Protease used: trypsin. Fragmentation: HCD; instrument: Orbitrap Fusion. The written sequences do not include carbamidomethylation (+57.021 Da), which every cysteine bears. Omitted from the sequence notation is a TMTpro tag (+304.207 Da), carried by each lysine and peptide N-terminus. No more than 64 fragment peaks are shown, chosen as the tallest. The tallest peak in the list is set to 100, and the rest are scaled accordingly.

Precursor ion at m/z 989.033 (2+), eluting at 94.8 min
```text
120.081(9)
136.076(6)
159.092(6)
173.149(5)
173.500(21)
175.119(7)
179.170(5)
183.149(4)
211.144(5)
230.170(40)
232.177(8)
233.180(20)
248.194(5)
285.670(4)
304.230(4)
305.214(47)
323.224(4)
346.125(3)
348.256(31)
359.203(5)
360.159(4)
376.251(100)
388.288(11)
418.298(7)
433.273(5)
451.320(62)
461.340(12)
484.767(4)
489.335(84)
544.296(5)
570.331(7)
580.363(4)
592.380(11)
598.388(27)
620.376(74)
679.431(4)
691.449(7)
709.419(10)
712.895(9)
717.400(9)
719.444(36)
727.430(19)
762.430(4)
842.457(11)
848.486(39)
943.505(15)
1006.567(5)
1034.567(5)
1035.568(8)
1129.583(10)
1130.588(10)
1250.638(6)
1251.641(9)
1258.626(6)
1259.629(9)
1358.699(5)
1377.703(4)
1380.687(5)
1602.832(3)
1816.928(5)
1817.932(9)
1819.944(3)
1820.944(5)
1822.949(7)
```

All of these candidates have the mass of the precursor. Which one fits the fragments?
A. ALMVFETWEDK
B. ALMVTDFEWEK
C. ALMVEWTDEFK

C

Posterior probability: 0.99
Labelled peaks: {"F immonium": 120.081, "W immonium": 159.092, "whole tag": 305.214, "internal TDE": 346.125, "a1": 348.256, "internal MVE": 360.159, "b1": 376.251, "y1": 451.320, "a2": 461.340, "b2": 489.335, "a3": 592.380, "y2": 598.388, "b3": 620.376, "a4": 691.449, "y3-H2O": 709.419, "b4": 719.444, "y3": 727.430, "y4": 842.457, "b5": 848.486, "y5": 943.505, "a6": 1006.567, "b6": 1034.567, "y6": 1129.583, "y6 isotope": 1130.588, "b8": 1250.638, "y7": 1258.626, "y7 isotope": 1259.629}